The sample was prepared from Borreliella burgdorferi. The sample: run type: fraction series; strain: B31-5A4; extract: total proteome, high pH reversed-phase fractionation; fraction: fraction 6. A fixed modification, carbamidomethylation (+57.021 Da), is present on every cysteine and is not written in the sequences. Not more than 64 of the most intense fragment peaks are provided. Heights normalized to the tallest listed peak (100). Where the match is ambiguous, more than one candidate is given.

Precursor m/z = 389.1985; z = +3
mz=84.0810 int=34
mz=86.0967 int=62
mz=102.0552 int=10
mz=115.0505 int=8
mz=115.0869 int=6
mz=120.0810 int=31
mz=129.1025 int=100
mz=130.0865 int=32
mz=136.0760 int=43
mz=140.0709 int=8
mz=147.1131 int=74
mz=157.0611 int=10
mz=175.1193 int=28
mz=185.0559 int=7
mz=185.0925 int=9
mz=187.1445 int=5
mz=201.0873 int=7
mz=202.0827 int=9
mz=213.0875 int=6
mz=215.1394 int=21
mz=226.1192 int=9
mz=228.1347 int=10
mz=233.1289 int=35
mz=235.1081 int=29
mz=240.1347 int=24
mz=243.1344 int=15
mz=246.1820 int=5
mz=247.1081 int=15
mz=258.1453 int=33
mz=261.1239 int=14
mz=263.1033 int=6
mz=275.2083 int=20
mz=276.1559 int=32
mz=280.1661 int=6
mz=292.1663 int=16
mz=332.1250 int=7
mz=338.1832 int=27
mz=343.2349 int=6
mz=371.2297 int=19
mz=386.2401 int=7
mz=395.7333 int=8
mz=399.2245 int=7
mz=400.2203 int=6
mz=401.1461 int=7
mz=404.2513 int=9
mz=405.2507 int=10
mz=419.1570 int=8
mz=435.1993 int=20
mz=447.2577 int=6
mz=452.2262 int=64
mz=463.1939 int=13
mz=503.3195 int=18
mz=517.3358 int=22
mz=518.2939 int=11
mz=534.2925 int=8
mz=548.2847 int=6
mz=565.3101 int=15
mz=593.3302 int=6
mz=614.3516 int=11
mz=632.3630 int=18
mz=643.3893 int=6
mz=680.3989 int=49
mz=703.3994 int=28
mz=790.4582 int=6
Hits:
1. M[Oxidation]DSLADIKTVG (99%)
Elemental formula: C48H84N12O19S; Theoretical neutral mass: 1164.5696 Da; Matched intensity: 22%
What each peak is:
  86.0967 immonium L/I
  84.0810 immonium K-NH3
  258.1453 y3-H2O
  276.1559 y3
  703.3994 y7
  517.3358 y5
  632.3630 y6
  614.3516 y6-H2O
  404.2513 y4
  386.2401 y4-H2O
  343.2349 internal-IKT